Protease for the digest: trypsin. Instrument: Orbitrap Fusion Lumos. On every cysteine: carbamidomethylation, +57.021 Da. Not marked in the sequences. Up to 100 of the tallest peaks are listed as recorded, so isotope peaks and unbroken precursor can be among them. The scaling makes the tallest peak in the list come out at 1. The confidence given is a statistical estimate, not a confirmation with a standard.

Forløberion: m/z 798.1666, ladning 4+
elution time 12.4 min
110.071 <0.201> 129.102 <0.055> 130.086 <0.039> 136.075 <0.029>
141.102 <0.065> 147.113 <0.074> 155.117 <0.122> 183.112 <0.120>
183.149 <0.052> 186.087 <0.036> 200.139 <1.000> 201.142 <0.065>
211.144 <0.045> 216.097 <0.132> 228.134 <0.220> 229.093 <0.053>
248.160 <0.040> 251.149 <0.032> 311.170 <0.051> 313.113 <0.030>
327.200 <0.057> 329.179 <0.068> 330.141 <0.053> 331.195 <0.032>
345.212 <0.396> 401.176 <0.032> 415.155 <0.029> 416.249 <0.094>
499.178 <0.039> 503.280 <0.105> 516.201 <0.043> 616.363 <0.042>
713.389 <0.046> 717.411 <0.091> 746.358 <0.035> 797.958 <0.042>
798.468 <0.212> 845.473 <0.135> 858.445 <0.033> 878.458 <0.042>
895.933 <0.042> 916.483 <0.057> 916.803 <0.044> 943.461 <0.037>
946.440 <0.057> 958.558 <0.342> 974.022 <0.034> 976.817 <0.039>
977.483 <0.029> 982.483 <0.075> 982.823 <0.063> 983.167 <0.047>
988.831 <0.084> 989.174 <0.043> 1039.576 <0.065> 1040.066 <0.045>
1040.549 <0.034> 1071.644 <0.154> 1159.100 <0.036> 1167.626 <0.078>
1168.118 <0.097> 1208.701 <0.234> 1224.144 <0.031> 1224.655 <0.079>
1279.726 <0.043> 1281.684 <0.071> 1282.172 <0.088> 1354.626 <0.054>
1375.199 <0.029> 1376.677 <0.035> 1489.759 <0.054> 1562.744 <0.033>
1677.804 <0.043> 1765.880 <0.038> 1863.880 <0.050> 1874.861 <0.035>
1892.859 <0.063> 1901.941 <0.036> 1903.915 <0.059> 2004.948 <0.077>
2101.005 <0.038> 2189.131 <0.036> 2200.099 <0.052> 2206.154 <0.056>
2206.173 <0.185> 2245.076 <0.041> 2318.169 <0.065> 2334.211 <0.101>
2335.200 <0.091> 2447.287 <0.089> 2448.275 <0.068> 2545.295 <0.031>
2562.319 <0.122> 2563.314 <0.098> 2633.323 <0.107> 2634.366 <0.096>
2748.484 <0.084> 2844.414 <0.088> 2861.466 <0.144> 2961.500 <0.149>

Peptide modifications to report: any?
No, there is none to report.

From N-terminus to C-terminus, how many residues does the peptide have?
The peptide is 29 residues long.

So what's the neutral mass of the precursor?
It is 3188.637 Da, since (m/z − 1.00728) × 4 gives that value.

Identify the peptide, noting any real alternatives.
NITNNADIQQMNRPSNVAHILQTLSAPTK (0.99)

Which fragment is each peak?
147.11 (y1) | 248.16 (y2) | 345.21 (y3) | 416.25 (y4) | 503.28 (y5) | 616.36 (y6) | 717.41 (y7) | 845.47 (y8) | 958.56 (y9) | 1071.64 (y10) | 1208.70 (y11) | 1279.73 (y12) | 974.02 (y18++) | 1039.58 (y19++) | 2206.17 (y20) | 2334.21 (y21) | 1167.63 (y21++) | 2447.29 (y22) | 1224.14 (y22++) | 2562.32 (y23) | 1281.68 (y23++) | 878.46 (y24+++) | 916.48 (y25+++) | 2861.47 (y26) | 228.13 (b2) | 329.18 (b3) | 129.10 (y1-H2O) | 130.09 (y1-NH3) | 327.20 (y3-H2O) | 2189.13 (y20-NH3) | 1159.10 (y21-NH3++) | 2545.30 (y23-NH3) | 2844.41 (y26-NH3) | 311.17 (b3-H2O) | 982.48 (b18-H2O++) | 2101.01 (b19-H2O) | 200.14 (a2) | 186.09 (internal-NA) | 216.10 (internal-TN) | 229.09 (internal-NN) | 251.15 (internal-HI) | 330.14 (internal-TNN) | 401.18 (internal-TNNA) | 415.16 (internal-NNAD) | 110.07 (imm H) | 201.14 (a2 iso1) | 1168.12 (y21++ iso1) | 1224.66 (y22++ iso1) | 2335.20 (y21 iso1) | 2448.28 (y22 iso1) | 2563.31 (y23 iso1)

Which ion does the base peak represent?
The peak at m/z 200.139 comes from a2, that is, the first 2 residues (NI), charge 1+, minus CO.

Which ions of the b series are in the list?
b2 and b3.

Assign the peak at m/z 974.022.
m/z 974.022 is identified as y18++, representing the last 18 residues (NRPSNVAHILQTLSAPTK), charge 2+.

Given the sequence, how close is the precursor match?
Compared with the calculated m/z (798.1663), the error amounts to +0.4 ppm.